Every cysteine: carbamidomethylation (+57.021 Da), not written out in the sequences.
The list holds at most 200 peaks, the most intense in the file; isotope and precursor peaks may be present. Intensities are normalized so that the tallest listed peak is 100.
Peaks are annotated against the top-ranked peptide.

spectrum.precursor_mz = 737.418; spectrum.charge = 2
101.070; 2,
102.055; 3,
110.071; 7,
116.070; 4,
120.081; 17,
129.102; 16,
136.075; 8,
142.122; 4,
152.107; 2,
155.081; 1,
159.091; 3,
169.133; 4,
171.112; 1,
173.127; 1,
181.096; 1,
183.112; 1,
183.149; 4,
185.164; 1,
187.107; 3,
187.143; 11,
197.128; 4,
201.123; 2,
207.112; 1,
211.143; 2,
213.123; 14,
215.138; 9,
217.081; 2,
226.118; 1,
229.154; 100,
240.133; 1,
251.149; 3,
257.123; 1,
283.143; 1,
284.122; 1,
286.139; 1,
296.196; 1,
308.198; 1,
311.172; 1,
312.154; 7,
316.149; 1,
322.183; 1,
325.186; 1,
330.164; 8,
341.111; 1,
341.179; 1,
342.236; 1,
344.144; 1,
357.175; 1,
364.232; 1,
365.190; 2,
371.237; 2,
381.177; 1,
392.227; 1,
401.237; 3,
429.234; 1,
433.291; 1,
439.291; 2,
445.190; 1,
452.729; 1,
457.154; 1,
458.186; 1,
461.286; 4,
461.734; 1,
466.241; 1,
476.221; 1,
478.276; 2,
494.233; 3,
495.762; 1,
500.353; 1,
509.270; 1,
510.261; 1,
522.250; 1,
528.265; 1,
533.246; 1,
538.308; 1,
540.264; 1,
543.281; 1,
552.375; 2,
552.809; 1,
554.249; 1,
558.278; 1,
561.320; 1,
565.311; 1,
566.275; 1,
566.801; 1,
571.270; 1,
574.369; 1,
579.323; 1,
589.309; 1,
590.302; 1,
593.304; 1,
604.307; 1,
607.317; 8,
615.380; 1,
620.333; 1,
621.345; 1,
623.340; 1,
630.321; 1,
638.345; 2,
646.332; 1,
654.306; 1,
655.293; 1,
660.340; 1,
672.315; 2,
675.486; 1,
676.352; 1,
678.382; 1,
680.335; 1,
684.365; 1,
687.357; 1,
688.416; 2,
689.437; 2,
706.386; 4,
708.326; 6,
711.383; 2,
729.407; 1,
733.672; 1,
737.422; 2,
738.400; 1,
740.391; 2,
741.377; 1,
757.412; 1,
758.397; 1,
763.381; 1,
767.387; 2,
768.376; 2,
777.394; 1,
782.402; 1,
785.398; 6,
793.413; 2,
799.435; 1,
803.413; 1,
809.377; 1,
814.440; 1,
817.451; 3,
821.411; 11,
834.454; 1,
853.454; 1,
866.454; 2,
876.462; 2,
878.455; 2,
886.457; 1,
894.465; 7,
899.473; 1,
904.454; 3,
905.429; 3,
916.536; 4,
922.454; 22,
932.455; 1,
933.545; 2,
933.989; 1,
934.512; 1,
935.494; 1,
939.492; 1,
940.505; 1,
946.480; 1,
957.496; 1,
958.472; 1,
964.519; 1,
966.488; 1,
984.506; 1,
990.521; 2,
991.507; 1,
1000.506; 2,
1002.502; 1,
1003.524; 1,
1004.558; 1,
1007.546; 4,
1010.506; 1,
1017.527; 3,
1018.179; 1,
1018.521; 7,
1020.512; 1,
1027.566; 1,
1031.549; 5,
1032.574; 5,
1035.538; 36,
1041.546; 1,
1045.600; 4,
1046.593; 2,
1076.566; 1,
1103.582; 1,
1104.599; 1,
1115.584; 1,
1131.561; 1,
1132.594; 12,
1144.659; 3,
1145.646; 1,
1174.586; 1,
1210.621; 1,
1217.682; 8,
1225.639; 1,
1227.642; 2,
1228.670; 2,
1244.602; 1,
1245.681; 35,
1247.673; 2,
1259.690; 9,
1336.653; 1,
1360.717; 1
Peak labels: 229.154 y2 | 342.236 y3 | 439.291 y4 | 552.375 y5 | 689.437 y6 | 1045.600 y9 | 1144.659 y10 | 1259.690 y11 | 1360.717 y12 | 215.138 b2 | 330.164 b3 | 429.234 b4 | 558.278 b5 | 672.315 b6 | 785.398 b7 | 922.454 b8 | 461.734 b8++ | 1035.538 b9 | 1132.594 b10 | 566.801 b10++ | 1245.681 b11 | 623.340 b11++ | 211.143 y2-H2O | 621.345 y11-H2O++ | 197.128 b2-H2O | 312.154 b3-H2O | 540.264 b5-H2O | 654.306 b6-H2O | 655.293 b6-NH3 | 767.387 b7-H2O | 768.376 b7-NH3 | 904.454 b8-H2O | 905.429 b8-NH3 | 452.729 b8-H2O++ | 1017.527 b9-H2O | 1018.521 b9-NH3 | 509.270 b9-H2O++ | 1115.584 b10-NH3 | 1228.670 b11-NH3 | 187.143 a2 | 401.237 a4 | 894.465 a8 | 1007.546 a9 | 1104.599 a10 | 1217.682 a11 | 217.081 int(TD) | 251.149 int(LH) | 316.149 int(TDV) | 344.144 int(DVE) | 357.175 int(ENL) | 364.232 int(LHL) | 365.190 int(NLH) | 445.190 int(TDVE) | 458.186 int(DVEN) | 461.286 int(LHLP) | 478.276 int(NLHL) | 494.233 int(ENLH) | 102.055 E immonium | 110.071 H immonium
Assignment: LTDVENLHLPLPL, 99%
PTMs: none; Molecular formula: C68H112N16O20; Calculated monoisotopic mass: 1472.8239 Da; Intensity explained: 60%; Bonds covered: 11 of 12; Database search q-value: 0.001; Source protein: Beta-casein (CSN2, P02666); Protein's organism: Bos taurus; Neutral mass: 1472.821 Da; Stretches of unproven order: P12-L13

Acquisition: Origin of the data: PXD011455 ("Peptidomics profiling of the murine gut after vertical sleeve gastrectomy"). Sample species: Mus musculus. Sample conditions: extract: 80% acetonitrile supernatant, HLB solid phase extraction, reduced and alkylated peptides. No enzymatic digestion preceded the measurement of these peptides. Run on Q Exactive.